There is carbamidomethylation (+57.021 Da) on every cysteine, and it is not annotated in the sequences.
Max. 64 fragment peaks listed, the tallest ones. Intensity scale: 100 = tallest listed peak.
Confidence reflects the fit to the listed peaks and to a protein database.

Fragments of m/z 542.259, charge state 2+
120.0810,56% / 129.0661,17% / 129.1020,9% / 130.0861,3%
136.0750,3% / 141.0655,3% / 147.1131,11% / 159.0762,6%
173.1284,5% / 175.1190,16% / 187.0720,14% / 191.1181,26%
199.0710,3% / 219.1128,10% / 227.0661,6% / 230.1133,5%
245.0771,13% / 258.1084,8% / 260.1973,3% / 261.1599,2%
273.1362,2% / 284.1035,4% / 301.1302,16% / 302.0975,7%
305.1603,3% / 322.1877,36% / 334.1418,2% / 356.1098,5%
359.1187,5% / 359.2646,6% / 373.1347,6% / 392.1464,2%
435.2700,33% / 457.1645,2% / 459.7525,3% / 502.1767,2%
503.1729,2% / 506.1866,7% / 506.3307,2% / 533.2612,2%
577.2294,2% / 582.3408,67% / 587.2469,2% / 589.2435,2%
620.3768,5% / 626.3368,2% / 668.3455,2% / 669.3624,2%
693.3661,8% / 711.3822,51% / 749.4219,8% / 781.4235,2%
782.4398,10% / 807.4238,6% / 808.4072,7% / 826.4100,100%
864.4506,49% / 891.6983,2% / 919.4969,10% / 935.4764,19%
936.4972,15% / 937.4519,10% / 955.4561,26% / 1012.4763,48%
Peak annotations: imm. F = 120.0810 | b(2) = 129.0661 | internal GE-CO = 159.0762 | y(1) = 175.1190 | internal GE = 187.0720 | internal ED-H2O = 227.0661 | a(3) = 230.1133 | internal ED = 245.0771 | b(3) = 258.1084 | internal FL = 261.1599 | internal GED = 302.0975 | y(2)-NH3 = 305.1603 | y(2) = 322.1877 | b(4) = 373.1347 | internal DEF = 392.1464 | y(3) = 435.2700 | b(5) = 502.1767 | y(4) = 582.3408 | y(5)-H2O = 693.3661 | y(5) = 711.3822 | y(6)-H2O = 808.4072 | y(6) = 826.4100 | y(7) = 955.4561 | y(8) = 1012.4763
Candidates:
1) AGEDEFLFR, probability 99%
Modified residues: none | Explained intensity: 66% | Bonds covered: 8 of 8 | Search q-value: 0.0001 | Stretches of unproven order: none

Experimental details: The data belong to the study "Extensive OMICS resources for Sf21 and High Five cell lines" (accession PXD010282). The study's record names Spodoptera frugiperda and Trichoplusia ni. Sample conditions: strain: High Five; material: cells; extract: tryptic peptides, high pH reversed-phase prefractionated; method: MaxQuant Andromeda peak list, HCD FTMS. Proteins were proteolysed with trypsin. Note that fragments of known charge are reported as if singly charged.